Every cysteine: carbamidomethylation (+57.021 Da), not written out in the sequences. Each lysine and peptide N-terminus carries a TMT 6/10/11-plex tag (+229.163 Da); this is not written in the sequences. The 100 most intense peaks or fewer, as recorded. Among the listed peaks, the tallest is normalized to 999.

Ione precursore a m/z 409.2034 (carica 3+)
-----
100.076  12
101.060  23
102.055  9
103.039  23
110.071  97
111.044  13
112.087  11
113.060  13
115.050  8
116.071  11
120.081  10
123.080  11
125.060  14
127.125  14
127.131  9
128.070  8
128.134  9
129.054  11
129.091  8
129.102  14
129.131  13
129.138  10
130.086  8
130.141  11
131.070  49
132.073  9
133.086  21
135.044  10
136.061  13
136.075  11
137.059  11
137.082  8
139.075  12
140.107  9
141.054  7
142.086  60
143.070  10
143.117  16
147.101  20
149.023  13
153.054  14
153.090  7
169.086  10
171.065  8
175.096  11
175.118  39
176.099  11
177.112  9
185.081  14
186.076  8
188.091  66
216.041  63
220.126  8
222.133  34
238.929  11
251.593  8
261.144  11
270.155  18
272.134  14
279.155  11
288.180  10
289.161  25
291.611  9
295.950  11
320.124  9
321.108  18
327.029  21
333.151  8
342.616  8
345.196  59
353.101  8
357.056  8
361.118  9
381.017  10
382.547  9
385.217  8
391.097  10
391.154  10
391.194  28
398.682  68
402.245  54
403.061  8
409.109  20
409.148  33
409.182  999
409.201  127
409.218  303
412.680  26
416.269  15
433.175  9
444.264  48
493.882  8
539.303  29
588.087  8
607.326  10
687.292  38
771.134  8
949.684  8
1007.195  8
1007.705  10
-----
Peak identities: [(175.118, "y1 +R"), (289.161, "y2 +N"), (402.245, "y3 +L"), (539.303, "y4 +H"), (270.155, "y4++"), (345.196, "b1 +D"), (444.264, "b2 +V"), (687.292, "b3 +Y[+79.9663]"), (412.680, "b4++ +H"), (272.134, "y2-NH3"), (385.217, "y3-NH3"), (416.269, "a2"), (409.201, "parent+++"), (110.071, "imm(H)"), (112.087, "imm(R-NH3)"), (136.075, "imm(Y)"), (216.041, "imm(Y(ph))"), (127.125, "tag reporter"), (127.131, "tag reporter"), (128.134, "tag reporter"), (129.131, "tag reporter"), (129.138, "tag reporter"), (130.141, "tag reporter")]
Candidate sequences:
1) DVY[+79.9663]HLNR - 0.99
Chemical formula: C48[13C]4H82N14[15N]O17P
Precursor error: +2.3 ppm
Matched intensity: 24%
Bonds covered: 6 of 6
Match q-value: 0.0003

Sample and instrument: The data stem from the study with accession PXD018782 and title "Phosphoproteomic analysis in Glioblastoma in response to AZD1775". The sample analysed here came from Homo sapiens. Sample conditions: strain: patient-derived xenograft line GBM12; material: glioblastoma xenograft tumour tissue; health: glioblastoma; method: TMT10plex labelling. Digestion enzyme: trypsin. Fragment ions were generated by HCD.